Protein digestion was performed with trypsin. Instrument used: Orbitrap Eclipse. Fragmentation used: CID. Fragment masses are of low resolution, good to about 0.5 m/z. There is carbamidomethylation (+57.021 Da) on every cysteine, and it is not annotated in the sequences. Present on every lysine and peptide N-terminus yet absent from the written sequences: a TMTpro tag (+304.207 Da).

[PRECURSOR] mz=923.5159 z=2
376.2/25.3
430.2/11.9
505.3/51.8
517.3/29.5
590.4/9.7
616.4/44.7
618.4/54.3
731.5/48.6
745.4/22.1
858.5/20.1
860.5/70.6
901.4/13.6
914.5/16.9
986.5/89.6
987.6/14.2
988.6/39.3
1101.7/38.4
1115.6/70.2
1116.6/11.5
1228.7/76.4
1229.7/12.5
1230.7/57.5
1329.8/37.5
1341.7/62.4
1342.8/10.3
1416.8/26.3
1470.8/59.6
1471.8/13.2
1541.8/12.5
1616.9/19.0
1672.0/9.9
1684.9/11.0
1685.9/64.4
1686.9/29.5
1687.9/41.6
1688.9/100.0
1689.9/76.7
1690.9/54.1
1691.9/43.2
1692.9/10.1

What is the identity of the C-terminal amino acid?
The residue is arginine (R).

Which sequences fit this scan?
AEIIEGAIEVSPTGR (prob. 99%)

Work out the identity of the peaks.
376.2 → b1
430.2 → y4
505.3 → b2
517.3 → y5
590.4 → a3
616.4 → y6
618.4 → b3
731.5 → b4
745.4 → y7
858.5 → y8
860.5 → b5
914.5 → prec-H2O^2
986.5 → y10
987.6 → y10 iso1
988.6 → b7
1101.7 → b8
1115.6 → y11
1116.6 → y11 iso1
1228.7 → y12
1229.7 → y12 iso1
1230.7 → b9
1329.8 → b10
1341.7 → y13
1342.8 → y13 iso1
1416.8 → b11
1470.8 → y14
1471.8 → y14 iso1
1672.0 → b14